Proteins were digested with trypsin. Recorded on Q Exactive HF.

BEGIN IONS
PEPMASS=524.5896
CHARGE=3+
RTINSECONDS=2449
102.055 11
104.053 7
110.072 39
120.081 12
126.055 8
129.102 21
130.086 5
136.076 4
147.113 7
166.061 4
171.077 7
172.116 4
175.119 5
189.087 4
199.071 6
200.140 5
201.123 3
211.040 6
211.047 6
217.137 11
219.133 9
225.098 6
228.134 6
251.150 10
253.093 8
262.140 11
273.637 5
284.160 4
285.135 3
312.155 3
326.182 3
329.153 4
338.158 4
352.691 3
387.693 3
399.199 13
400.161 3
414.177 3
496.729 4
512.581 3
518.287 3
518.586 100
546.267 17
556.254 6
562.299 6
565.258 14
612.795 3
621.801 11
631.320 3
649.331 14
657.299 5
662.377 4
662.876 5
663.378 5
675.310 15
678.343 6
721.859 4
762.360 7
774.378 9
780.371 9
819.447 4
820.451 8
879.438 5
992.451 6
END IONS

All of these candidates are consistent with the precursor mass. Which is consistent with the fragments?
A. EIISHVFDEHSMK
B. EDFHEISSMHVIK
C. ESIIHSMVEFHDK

Option C. b and y ions matched to peaks: 5 for A, 2 for B and 15 for C.

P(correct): 99%
Assigned peaks: 102.055: a1, 104.053: imm(M), 110.072: imm(H), 120.081: imm(F), 129.102: y1-H2O, 130.086: y1-NH3, 147.113: y1, 189.087: a2, 199.071: b2-H2O, 201.123: int(SI), 225.098: int(HS), 251.150: int(IH), 253.093: int(HD), 262.140: y2, 273.637: y4(2+), 285.135: int(FH), 312.155: b3-H2O, 329.153: y5-H2O(2+), 338.158: y5(2+), 387.693: y6(2+), 399.199: y3, 400.161: int(FHD), 414.177: int(EFH), 496.729: y8(2+), 518.586: prec-H2O(3+), 546.267: y4, 556.254: y9-H2O(2+), 562.299: b5-H2O, 565.258: y9(2+), 612.795: y10-H2O(2+), 621.801: y10(2+), 649.331: b6-H2O, 657.299: y5-H2O, 675.310: y5, 678.343: y11(2+), 721.859: y12(2+), 774.378: y6, 780.371: b7-H2O, 879.438: b8-H2O, 992.451: y8